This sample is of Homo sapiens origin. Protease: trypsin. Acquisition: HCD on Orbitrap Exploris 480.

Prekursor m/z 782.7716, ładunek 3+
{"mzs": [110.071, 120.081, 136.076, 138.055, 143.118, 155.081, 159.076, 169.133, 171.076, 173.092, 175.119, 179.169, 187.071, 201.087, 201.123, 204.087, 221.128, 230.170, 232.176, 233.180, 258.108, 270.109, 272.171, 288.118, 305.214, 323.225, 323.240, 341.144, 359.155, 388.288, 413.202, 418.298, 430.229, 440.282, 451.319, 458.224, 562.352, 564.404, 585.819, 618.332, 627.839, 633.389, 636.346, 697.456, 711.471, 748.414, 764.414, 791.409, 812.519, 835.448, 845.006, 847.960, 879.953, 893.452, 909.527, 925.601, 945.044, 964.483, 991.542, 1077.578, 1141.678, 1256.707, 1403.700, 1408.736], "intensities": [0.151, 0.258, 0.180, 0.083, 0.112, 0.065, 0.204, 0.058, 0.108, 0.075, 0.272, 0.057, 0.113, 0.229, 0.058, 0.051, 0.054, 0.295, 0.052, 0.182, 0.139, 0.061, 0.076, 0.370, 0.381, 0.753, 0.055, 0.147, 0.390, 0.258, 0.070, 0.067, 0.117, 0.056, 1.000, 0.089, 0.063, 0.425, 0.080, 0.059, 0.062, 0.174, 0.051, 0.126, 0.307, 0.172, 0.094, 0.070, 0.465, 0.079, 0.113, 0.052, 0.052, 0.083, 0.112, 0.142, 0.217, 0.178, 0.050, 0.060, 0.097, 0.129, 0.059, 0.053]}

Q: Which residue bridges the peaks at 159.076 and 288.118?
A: The gap comes to 129.042. The residue that fits is glutamate (E), residue mass 129.043.

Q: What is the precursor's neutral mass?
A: 2345.293 Da, from (m/z − 1.00728) × 3.

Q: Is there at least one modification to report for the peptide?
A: Yes, report a TMTpro tag on K8 and a TMTpro tag on K16.

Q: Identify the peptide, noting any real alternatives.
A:
  TGEAVAEK(+304.21)DSEITFIK(+304.21) [0.99]

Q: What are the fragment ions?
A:
451.319	y(1)
564.404	y(2)
711.471	y(3)
812.519	y(4)
925.601	y(5)
1141.678	y(7)
1256.707	y(8)
845.006	y(9) 2+
909.527	y(10) 2+
945.044	y(11) 2+
159.076	b(2)
288.118	b(3)
359.155	b(4)
458.224	b(5)
270.109	b(3)-H2O
341.144	b(4)-H2O
1403.700	b(11)-H2O
430.229	a(5)
173.092	internal-EA-CO
187.071	internal-GE
201.087	internal-EA
258.108	internal-GEA
562.352	internal-EK(+304.21)
633.389	internal-AEK(+304.21)
748.414	internal-AEK(+304.21)D
764.414	internal-EK(+304.21)DS
120.081	imm F
305.214	intact tag